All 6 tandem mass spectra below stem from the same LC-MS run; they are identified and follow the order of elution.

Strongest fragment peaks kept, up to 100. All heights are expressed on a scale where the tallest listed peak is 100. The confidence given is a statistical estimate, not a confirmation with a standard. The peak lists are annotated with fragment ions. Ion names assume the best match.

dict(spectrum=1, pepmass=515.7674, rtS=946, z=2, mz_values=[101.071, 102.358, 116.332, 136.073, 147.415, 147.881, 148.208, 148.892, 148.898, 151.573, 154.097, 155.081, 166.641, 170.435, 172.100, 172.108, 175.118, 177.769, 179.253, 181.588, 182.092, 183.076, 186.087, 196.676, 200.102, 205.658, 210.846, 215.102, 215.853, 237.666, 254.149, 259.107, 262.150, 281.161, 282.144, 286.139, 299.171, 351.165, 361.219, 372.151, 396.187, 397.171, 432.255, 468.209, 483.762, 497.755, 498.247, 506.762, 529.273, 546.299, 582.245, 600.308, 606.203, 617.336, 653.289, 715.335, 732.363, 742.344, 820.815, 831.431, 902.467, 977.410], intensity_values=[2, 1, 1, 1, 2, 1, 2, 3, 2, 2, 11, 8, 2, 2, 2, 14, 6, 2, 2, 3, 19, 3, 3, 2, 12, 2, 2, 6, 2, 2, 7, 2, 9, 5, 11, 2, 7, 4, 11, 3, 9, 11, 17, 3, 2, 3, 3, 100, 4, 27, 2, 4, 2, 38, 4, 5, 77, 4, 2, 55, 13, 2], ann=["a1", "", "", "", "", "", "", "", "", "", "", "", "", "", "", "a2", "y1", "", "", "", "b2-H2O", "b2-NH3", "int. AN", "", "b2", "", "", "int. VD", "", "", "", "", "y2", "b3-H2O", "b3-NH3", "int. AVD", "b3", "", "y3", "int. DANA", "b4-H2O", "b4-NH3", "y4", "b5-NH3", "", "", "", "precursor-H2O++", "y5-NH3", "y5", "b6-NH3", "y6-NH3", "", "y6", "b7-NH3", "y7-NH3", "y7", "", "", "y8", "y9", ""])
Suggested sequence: QAVDANAVSR
Match confidence: very high
Cleavages seen: 9 of 9

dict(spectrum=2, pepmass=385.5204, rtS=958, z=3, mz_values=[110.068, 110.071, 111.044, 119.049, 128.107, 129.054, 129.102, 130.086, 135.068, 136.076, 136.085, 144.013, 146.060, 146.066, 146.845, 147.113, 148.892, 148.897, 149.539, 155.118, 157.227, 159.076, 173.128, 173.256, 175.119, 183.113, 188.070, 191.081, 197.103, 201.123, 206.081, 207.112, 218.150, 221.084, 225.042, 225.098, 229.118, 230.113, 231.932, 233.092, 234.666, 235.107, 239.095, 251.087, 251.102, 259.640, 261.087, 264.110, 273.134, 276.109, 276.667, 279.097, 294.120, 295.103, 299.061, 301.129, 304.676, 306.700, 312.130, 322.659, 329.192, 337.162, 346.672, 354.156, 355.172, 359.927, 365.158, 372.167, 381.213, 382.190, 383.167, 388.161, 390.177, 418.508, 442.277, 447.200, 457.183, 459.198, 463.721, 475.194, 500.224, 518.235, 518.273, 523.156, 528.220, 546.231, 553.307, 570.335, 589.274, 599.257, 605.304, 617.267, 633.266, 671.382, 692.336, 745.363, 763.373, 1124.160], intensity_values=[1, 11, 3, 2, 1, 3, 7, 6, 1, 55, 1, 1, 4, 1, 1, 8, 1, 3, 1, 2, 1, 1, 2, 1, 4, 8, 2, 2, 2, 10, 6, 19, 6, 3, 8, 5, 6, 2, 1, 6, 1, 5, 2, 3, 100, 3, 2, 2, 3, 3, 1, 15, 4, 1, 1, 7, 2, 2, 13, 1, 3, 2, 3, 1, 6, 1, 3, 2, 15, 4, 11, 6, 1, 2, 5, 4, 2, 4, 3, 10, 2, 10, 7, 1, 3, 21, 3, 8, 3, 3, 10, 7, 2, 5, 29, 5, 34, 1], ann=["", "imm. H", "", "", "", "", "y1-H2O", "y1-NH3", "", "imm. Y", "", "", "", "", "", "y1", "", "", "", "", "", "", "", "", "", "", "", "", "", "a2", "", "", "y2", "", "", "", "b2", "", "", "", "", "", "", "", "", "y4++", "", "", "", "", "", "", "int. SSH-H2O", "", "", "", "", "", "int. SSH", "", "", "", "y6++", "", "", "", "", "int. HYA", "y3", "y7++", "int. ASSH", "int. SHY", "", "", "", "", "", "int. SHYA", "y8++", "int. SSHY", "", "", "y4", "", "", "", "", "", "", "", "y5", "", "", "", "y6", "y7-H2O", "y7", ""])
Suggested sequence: IDYASSHYAK
Match confidence: very high
Cleavages seen: 8 of 9

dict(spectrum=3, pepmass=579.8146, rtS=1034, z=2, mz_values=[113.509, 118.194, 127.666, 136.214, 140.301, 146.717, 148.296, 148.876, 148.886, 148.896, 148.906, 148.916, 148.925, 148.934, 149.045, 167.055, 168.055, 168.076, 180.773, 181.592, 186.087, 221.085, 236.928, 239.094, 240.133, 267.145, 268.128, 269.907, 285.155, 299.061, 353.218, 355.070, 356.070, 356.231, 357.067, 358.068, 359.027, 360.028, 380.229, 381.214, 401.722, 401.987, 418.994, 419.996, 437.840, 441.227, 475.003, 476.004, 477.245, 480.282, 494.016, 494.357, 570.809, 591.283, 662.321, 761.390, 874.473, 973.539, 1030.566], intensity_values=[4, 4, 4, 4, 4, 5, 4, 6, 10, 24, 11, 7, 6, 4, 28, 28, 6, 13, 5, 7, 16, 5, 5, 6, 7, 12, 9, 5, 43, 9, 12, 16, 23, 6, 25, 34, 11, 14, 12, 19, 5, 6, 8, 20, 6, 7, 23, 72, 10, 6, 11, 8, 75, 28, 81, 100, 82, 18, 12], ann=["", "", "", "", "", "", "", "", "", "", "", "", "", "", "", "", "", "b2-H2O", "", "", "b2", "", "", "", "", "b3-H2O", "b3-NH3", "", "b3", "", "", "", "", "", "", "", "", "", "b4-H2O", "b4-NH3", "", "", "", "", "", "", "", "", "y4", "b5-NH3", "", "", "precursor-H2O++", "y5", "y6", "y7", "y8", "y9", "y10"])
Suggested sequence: QGVIVANQSSR
Match confidence: very high
Cleavages seen: 7 of 10

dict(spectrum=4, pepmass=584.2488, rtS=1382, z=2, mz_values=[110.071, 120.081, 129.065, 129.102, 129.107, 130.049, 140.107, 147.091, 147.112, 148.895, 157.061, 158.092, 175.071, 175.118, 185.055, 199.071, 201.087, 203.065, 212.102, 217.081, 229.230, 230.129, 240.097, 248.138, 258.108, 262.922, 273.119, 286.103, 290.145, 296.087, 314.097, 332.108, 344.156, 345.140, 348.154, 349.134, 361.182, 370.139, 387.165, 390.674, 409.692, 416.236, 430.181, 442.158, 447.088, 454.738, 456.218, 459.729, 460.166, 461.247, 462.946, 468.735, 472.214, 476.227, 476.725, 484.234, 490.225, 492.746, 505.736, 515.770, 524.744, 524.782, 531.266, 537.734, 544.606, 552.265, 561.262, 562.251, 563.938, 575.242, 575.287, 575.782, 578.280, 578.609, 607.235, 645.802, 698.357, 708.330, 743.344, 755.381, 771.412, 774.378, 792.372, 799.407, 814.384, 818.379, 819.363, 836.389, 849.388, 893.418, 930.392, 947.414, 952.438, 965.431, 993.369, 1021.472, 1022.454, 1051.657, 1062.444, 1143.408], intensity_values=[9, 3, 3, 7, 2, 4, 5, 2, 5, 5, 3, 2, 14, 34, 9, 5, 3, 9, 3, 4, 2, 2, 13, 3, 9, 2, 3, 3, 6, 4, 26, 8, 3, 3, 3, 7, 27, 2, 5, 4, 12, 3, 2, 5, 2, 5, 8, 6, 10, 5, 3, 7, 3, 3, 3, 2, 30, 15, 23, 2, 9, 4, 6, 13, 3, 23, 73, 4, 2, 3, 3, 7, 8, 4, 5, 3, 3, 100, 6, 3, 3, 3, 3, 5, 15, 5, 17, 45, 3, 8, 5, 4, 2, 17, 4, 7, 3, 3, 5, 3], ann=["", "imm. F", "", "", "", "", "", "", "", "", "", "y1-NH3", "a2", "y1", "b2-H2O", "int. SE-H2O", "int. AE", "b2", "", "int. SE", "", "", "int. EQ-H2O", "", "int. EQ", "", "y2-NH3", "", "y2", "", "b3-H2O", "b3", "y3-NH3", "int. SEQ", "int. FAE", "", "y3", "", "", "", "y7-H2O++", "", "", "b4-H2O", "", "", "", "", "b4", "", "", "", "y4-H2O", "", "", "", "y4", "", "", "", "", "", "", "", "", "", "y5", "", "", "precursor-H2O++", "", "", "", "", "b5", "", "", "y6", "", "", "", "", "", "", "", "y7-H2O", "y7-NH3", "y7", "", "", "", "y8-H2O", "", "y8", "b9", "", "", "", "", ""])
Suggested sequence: DSEQFAEADR
Match confidence: very high
Cleavages seen: 8 of 9

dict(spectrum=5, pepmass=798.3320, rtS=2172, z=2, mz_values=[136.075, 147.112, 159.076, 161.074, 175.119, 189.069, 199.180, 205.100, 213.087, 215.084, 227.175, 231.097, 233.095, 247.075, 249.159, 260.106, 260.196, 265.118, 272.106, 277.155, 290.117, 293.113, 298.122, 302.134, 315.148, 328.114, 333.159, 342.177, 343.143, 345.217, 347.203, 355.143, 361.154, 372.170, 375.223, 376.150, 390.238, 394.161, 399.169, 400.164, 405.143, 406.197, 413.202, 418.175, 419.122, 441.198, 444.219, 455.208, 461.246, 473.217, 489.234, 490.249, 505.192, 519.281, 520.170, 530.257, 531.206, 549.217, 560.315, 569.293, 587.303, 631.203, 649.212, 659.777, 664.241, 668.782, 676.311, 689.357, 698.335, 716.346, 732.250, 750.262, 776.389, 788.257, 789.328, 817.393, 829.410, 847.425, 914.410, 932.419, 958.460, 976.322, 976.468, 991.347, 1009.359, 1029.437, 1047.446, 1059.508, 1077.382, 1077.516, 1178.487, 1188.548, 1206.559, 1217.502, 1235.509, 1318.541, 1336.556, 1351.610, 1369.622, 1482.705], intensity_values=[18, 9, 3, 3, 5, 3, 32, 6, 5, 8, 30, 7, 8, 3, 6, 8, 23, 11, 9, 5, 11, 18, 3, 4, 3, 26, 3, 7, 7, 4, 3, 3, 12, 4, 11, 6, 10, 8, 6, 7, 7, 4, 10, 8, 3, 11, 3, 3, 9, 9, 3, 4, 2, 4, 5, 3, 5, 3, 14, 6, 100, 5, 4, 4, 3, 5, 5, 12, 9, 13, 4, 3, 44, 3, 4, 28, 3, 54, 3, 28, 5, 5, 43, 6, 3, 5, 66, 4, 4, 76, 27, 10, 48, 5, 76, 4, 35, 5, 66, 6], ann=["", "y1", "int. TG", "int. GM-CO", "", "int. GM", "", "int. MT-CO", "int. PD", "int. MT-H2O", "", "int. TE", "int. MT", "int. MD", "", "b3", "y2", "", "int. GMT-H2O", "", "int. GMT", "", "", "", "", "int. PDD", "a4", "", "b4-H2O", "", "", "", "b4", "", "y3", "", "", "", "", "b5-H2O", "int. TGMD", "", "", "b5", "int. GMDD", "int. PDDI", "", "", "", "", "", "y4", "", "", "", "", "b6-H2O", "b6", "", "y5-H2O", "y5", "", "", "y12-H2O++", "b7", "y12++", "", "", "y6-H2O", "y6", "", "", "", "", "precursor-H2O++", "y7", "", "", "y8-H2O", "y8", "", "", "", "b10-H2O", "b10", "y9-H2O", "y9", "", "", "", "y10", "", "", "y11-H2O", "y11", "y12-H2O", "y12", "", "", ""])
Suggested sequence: AGMTGMDDTEPDDIK
Match confidence: very high
Cleavages seen: 12 of 14

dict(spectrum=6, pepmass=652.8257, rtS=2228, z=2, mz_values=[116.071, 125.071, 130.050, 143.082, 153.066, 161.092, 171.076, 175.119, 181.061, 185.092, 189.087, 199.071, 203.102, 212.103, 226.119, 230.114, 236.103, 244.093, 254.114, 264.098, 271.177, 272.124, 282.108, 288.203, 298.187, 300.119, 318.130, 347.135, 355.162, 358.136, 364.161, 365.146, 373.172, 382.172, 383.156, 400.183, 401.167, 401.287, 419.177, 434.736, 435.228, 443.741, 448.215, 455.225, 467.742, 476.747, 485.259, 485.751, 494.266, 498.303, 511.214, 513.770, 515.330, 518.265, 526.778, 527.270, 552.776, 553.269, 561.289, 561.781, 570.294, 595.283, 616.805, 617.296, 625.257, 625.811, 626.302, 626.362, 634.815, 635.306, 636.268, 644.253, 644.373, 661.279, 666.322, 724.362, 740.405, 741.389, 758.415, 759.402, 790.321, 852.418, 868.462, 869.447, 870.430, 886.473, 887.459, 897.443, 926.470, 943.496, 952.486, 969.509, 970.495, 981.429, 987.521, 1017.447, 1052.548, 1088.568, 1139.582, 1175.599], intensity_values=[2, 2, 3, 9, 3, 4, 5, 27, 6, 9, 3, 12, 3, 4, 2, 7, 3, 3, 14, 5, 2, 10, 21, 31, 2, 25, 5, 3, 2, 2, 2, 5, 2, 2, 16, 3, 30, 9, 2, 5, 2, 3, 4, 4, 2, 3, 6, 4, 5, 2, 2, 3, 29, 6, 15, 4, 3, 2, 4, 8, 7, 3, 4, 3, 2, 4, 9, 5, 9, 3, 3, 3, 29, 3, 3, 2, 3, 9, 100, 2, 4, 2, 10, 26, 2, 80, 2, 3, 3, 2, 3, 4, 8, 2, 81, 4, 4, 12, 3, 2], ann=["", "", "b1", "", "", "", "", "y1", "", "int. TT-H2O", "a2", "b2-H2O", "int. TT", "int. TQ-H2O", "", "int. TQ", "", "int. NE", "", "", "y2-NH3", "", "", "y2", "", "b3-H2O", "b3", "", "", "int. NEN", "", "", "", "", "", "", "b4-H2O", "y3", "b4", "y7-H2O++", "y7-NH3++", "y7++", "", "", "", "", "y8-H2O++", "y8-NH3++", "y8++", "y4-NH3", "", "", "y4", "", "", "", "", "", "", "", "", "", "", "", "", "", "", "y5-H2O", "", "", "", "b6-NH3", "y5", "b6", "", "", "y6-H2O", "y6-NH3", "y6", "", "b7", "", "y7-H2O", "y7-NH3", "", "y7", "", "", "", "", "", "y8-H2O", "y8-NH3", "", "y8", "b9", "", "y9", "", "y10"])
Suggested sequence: [Acetyl]-SSTTQNENILR
Match confidence: very high
Cleavages seen: 10 of 10

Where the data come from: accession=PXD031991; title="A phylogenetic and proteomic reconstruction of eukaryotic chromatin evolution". Comparative proteomics of histones and chromatin proteins across eukaryotes and archaea, to map histone post-translational modifications and reconstruct chromatin evolution. Histones were acid-extracted from diverse species and analysed by LC-MS/MS; this deposit holds a single run from Acanthamoeba castellanii. Sample conditions: organism: Acanthamoeba castellanii; extract: acid-extracted histones. Digestion enzyme: trypsin. Fragmentation: HCD; instrument: Orbitrap Fusion Lumos.